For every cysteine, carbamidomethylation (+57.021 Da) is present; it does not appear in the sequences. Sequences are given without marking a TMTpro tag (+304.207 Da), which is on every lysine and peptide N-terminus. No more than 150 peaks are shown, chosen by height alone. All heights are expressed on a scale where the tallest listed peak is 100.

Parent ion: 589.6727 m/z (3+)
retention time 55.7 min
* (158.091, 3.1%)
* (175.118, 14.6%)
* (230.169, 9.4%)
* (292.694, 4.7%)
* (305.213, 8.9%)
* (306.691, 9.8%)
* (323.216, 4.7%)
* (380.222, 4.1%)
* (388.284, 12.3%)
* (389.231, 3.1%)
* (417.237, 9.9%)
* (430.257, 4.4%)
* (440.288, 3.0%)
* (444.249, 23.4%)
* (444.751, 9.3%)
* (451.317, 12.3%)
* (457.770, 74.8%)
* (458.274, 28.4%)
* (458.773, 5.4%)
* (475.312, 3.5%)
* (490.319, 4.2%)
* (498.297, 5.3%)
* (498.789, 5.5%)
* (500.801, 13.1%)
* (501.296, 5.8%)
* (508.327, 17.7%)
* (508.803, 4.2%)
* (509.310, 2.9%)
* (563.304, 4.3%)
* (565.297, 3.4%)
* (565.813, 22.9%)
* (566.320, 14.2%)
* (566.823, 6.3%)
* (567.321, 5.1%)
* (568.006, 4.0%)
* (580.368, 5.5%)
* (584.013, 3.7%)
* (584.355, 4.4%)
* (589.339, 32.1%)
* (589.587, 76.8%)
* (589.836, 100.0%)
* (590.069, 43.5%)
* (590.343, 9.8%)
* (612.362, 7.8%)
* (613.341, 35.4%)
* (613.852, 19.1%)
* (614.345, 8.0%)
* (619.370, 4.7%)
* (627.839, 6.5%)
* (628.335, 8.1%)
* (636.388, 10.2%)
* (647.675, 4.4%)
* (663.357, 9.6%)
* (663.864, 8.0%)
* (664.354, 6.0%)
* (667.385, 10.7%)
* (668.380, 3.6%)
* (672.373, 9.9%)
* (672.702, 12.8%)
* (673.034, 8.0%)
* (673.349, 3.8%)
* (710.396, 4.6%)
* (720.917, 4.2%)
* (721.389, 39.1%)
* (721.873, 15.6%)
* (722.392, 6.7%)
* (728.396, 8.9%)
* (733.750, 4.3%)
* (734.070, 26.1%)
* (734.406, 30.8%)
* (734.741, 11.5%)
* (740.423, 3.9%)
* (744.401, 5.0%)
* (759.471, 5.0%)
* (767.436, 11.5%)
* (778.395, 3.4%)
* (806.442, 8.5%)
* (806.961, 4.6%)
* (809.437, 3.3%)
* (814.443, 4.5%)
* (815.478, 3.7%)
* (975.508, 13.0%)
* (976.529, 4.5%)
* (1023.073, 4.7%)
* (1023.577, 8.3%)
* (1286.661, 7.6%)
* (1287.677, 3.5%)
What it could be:
- IGHFQLMQGK, secure
Mods: only the fixed ones; Chemical formula: C68[13C]14H133N17[15N]4O19S; Share of listed intensity explained: 13%; Bond coverage: 8 of 9; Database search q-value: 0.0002
Labelled peaks:
| m/z | ion |
|---|---|
| 305.213 | tag ion |
| 306.691 | b3^2 |
| 380.222 | b4^2 |
| 444.249 | b5^2 |
| 444.751 | b5^2 iso1 |
| 451.317 | y1 |
| 475.312 | b2 |
| 500.801 | b6^2 |
| 508.327 | y2 |
| 584.013 | precursor-NH3^3 |
| 612.362 | b3 |
| 619.370 | y3-NH3 |
| 636.388 | y3 |
| 767.436 | y4 |

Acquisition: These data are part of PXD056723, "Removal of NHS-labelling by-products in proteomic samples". The study's record names Homo sapiens and Bos taurus. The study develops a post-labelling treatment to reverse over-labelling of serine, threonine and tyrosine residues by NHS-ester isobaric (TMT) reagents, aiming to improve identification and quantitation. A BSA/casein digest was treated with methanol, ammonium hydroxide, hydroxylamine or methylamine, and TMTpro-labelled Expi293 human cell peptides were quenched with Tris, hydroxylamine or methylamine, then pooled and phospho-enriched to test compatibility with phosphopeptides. Conditions of this sample: strain: Expi293; material: cell line tryptic peptides; treatment: Tris quench. Proteolytic enzyme: trypsin. The mass spectrometer used was Orbitrap Ascend, with HCD as the fragmentation method.